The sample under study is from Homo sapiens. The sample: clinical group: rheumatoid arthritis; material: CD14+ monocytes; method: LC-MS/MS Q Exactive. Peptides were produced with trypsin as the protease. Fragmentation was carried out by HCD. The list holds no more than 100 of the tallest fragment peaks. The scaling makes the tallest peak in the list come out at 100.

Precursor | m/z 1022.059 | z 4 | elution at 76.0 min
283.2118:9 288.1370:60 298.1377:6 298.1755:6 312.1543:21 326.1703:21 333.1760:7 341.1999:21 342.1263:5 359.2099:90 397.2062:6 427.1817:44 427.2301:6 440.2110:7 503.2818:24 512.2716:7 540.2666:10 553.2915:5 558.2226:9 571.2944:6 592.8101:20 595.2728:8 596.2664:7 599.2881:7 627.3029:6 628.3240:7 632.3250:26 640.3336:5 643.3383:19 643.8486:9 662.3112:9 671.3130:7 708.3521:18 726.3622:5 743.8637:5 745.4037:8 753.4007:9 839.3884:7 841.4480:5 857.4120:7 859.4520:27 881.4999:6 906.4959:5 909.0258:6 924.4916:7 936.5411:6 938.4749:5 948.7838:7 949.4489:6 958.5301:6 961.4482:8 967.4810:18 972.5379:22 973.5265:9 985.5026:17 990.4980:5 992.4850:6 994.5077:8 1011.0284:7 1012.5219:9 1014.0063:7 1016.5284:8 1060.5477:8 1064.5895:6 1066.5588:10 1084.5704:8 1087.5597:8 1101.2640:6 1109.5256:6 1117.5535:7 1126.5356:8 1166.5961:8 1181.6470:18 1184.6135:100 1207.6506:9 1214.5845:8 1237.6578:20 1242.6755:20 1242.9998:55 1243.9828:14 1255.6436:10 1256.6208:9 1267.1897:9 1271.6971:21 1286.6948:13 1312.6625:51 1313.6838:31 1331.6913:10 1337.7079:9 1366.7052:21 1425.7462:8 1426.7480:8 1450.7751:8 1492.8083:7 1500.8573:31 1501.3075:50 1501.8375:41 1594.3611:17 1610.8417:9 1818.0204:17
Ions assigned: 333.18: y3+ +DAK, 503.28: y5+ +GL, 632.33: y6+ +E, 745.40: y7+ +I, 859.45: y8+ +N, 972.54: y9+ +I, 1087.56: y10+ +D, 1184.61: y11+ +P, 592.81: y11++, 1255.64: y12+ +A, 628.32: y12++, 1312.66: y13+ +G, 1425.75: y14+ +L, 1610.84: y16+ +AN, 1267.19: y25++, 1331.69: y26++ +E, 1242.68: y36+++, 359.21: b3+ +VKM, 571.29: b5+ +PD, 985.50: b9+, 1084.57: b10+ +V, 1181.65: b11+ +P, 1450.78: b28++, 841.45: y8-H2O+, 1166.60: y11-H2O+, 1237.66: y12-H2O+, 341.20: b3-H2O+, 967.48: b9-H2O+, 1066.56: b10-H2O+, 312.15: internal PDV, 326.17: internal PDI, 397.21: internal APDI, 427.18: internal PDVD, 427.23: internal QANL, 440.21: internal PDIN, 540.27: internal PDVDI, 640.33: internal PKIEGD, 1243.00: y36+++ 13C, 1426.75: y14+ 13C
Interpretation: VKMPDVDISVPKIEGDLKGPKVQANLGAPDINIEGLDAK with an M+1 precursor [0.70]; alternatively VKMPDVDISVPKIEGDLKGPKVQ[Deamidated]ANLGAPDINIEGLDAK [0.10]; alternatively VKMPDVDISVPKIEGDLKGPKVQAN[Deamidated]LGAPDINIEGLDAK [0.05]
Protein: Neuroblast differentiation-associated protein AHNAK (AHNAK, Q09666); Precursor neutral mass: 4084.207 Da (M+1 peak)